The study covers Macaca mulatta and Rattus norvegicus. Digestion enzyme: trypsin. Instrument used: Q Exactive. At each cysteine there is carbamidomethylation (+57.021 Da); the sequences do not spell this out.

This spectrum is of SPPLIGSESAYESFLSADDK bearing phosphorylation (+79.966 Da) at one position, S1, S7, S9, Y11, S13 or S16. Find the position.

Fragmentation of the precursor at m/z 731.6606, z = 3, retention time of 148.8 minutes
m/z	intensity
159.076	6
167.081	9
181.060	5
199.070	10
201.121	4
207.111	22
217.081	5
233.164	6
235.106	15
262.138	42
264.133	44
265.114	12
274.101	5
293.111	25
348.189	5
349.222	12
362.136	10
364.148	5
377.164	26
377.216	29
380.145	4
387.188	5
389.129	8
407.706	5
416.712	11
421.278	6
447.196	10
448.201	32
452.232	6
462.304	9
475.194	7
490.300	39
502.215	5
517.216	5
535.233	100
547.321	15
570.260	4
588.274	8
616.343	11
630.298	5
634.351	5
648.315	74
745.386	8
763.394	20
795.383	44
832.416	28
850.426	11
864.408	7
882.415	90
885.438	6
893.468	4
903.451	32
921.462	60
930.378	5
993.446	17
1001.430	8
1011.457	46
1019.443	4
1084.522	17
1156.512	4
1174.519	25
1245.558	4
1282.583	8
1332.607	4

Take b(4) at 475.194 and b(5) at 588.274: this evidence fits S1 and not S7. S1, not S9, is consistent with b(4) at 475.194 and b(5) at 588.274. Placement on S1 fits b(4) at 475.194, b(5) at 588.274 and y(10) at 1174.519; placement on Y11 does not. The modification is assigned to S1: S(ph)PPLIGSESAYESFLSADDK.

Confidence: very high, 99%
Peak labels:
m/z 159.076: internal SA
m/z 167.081: b(2)-H3PO4
m/z 199.070: internal SE-H2O
m/z 201.121: internal LS
m/z 207.111: internal AY-CO
m/z 217.081: internal SE
m/z 235.106: internal AY
m/z 262.138: y(2)
m/z 264.133: b(3)-H3PO4
m/z 265.114: internal YE-CO
m/z 274.101: internal GSE
m/z 293.111: internal YE
m/z 348.189: internal SFL
m/z 364.148: internal AYE
m/z 377.164: y(3)
m/z 377.216: b(4)-H3PO4
m/z 380.145: internal YES
m/z 387.188: internal IGSE
m/z 389.129: internal SADD
m/z 421.278: internal PPLI
m/z 447.196: a(4)
m/z 448.201: y(4)
m/z 475.194: b(4)
m/z 490.300: b(5)-H3PO4
m/z 535.233: y(5)
m/z 547.321: b(6)-H3PO4
m/z 570.260: b(5)-H2O
m/z 588.274: b(5)
m/z 634.351: b(7)-H3PO4
m/z 648.315: y(6)
m/z 763.394: b(8)-H3PO4
m/z 795.383: y(7)
m/z 850.426: b(9)-H3PO4
m/z 864.408: y(8)-H2O
m/z 882.415: y(8)
m/z 921.462: b(10)-H3PO4
m/z 993.446: y(9)-H2O
m/z 1001.430: b(10)-H2O
m/z 1011.457: y(9)
m/z 1019.443: b(10)
m/z 1084.522: b(11)-H3PO4
m/z 1156.512: y(10)-H2O
m/z 1174.519: y(10)
m/z 1245.558: y(11)